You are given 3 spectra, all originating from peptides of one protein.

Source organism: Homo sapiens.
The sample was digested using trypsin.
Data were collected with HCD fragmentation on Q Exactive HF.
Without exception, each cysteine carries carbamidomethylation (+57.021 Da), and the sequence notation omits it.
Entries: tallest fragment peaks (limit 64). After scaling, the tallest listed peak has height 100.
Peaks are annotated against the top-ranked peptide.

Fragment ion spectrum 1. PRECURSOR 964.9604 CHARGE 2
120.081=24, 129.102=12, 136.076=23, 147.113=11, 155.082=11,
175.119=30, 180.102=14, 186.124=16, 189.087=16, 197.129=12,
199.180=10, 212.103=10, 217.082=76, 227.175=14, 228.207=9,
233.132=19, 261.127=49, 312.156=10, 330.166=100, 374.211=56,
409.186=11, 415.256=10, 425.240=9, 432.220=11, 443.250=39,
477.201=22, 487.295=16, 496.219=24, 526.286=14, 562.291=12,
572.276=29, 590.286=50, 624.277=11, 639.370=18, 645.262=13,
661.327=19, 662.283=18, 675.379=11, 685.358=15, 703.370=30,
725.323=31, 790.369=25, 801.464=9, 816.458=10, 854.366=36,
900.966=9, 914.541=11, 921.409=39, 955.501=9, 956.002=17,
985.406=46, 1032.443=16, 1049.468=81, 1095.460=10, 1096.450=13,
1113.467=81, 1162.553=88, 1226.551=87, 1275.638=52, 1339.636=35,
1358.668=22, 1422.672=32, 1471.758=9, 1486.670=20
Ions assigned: 175.119 y1, 409.186 y3, 496.219 y4, 624.277 y5, 725.323 y6, 854.366 y7, 985.406 y8, 1113.467 y9, 1226.551 y10, 1339.636 y11, 1486.670 y12, 217.082 b2, 330.166 b3, 443.250 b4, 590.286 b5, 703.370 b6, 816.458 b7, 432.220 y4-CH4SO, 661.327 y6-CH4SO, 790.369 y7-CH4SO, 921.409 y8-CH4SO, 1049.468 y9-CH4SO, 1095.460 y9-H2O, 1162.553 y10-CH4SO, 1275.638 y11-CH4SO, 1422.672 y12-CH4SO, 312.156 b3-H2O, 425.240 b4-H2O, 526.286 b5-CH4SO, 572.276 b5-H2O, 639.370 b6-CH4SO, 685.358 b6-H2O, 189.087 a2, 415.256 a4, 562.291 a5, 675.379 a6, 199.180 internal-LL-CO, 227.175 internal-LL, 233.132 internal-LM[+15.9949]-CO, 261.127 internal-LM[+15.9949], 374.211 internal-LLM[+15.9949], 487.295 internal-LLM[+15.9949]I
Top hit: SELLM[+15.9949]IIQMETQSSM[+15.9949]R
Assignment confidence: 0.99

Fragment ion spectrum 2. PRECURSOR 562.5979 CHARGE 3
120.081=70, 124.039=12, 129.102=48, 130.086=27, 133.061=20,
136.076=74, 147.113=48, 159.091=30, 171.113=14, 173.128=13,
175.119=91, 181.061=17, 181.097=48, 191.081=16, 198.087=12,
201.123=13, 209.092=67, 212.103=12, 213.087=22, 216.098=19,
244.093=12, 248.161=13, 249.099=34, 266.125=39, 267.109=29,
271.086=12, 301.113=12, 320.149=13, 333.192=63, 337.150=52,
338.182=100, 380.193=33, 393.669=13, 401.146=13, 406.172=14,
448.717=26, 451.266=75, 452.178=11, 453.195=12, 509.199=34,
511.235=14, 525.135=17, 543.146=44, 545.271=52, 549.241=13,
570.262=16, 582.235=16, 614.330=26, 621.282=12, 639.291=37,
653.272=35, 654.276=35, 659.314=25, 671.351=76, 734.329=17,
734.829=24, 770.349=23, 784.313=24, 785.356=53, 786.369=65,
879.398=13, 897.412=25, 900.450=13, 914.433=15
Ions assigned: 147.113 y1, 333.192 y2, 545.271 y4, 659.314 y5, 900.450 y7, 267.109 b2, 380.193 b3, 511.235 b4, 639.291 b5, 320.149 b5++, 393.669 b6++, 129.102 y1-H2O, 130.086 y1-NH3, 216.098 y3-NH3++, 249.099 b2-H2O, 621.282 b5-H2O, 159.091 immonium W
Top hit: EHIMQM[+15.9949]LQNPDWK
Assignment confidence: 0.99

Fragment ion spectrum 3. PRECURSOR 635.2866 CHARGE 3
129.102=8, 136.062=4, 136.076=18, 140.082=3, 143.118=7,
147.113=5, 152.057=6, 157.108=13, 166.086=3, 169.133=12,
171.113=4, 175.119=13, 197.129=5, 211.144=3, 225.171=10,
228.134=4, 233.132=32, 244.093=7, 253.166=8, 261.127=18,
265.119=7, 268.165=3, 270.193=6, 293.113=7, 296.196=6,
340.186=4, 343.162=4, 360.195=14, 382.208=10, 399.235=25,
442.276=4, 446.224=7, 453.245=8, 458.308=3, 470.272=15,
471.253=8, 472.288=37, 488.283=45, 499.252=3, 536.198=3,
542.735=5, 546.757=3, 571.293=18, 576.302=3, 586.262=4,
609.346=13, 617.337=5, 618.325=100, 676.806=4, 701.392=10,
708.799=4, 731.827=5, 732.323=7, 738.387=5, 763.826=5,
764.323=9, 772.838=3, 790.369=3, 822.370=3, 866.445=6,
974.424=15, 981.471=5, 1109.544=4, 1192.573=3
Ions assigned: 175.119 y1, 472.288 y4, 609.346 y5, 738.387 y6, 866.445 y7, 981.471 y8, 1109.544 y9, 708.799 y11++, 772.838 y12++, 822.370 y13++, 261.127 b2, 360.195 b3, 157.108 y1-H2O, 270.193 y2-H2O, 228.134 y4-NH3++, 546.757 y9-NH3++, 1192.573 y10-CH4SO, 676.806 y11-CH4SO++, 763.826 y12-H2O++, 764.323 y12-NH3++, 790.369 y13-CH4SO++, 197.129 b2-CH4SO, 296.196 b3-CH4SO, 233.132 a2
Top hit: M[+15.9949]LVQCM[+15.9949]QDQEHPSIR
Assignment confidence: 0.99

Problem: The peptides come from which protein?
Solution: Importin-5 (IPO5, O00410).

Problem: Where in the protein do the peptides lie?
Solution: SELLMIIQMETQSSMR (91-106), MLVQCMQDQEHPSIR (176-190), EHIMQMLQNPDWK (361-373).

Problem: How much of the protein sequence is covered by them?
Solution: They account for 44 of the protein's 1097 residues (4%).